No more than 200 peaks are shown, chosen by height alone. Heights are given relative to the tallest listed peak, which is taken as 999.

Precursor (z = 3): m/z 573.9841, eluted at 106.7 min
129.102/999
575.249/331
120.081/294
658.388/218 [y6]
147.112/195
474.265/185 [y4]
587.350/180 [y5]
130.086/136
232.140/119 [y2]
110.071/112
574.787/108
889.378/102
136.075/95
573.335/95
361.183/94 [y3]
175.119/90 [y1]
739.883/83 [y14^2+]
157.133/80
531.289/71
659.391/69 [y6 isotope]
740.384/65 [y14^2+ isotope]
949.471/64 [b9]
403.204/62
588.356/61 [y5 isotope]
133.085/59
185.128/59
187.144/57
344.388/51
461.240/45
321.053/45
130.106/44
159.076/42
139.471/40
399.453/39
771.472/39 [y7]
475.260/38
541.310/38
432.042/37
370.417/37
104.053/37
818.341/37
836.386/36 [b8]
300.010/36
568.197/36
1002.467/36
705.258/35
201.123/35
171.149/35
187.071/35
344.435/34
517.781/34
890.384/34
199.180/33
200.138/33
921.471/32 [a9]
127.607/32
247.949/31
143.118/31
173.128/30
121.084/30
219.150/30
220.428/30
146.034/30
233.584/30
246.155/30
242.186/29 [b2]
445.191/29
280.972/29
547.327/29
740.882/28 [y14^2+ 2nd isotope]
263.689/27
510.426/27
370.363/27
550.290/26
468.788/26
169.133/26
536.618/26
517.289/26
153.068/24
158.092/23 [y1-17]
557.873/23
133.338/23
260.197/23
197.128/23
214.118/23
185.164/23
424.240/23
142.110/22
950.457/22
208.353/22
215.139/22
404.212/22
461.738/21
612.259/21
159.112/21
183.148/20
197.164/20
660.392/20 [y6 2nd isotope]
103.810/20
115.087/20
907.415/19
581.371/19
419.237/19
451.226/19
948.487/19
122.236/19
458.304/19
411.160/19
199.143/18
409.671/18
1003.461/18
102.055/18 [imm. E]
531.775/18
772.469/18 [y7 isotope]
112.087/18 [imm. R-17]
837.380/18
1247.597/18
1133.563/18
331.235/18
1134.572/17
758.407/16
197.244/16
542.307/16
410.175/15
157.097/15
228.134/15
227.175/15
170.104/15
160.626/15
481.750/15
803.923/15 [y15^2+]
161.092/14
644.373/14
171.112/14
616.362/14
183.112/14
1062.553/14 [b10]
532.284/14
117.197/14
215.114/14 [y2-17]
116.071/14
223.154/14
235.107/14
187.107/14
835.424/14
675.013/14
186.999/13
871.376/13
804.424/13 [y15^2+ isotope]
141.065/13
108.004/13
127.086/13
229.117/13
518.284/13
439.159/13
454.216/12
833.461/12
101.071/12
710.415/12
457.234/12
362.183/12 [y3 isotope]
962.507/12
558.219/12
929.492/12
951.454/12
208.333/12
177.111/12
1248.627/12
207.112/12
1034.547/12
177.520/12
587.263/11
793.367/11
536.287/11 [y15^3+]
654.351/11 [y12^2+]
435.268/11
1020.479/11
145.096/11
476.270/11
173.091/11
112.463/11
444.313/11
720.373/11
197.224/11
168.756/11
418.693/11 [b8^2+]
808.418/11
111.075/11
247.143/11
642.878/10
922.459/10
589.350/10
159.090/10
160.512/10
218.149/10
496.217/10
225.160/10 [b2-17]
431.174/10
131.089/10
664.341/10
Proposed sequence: LKGNTGENLLALLEGR with a sodium ion in place of a proton (+21.982 Da); the site is not settled - 90%
Source protein: Small ribosomal subunit protein uS4 (rpsD, P0A7W0); Position in protein: 82-97; Precursor neutral mass: 1718.930 Da

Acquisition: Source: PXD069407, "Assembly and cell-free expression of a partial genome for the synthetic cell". Sample conditions: material: cell-free expression reaction (PURE system); time: 16 h at 37 °C; extract: tryptic digest. Peptides were generated by digestion with trypsin. Measured on Q Exactive.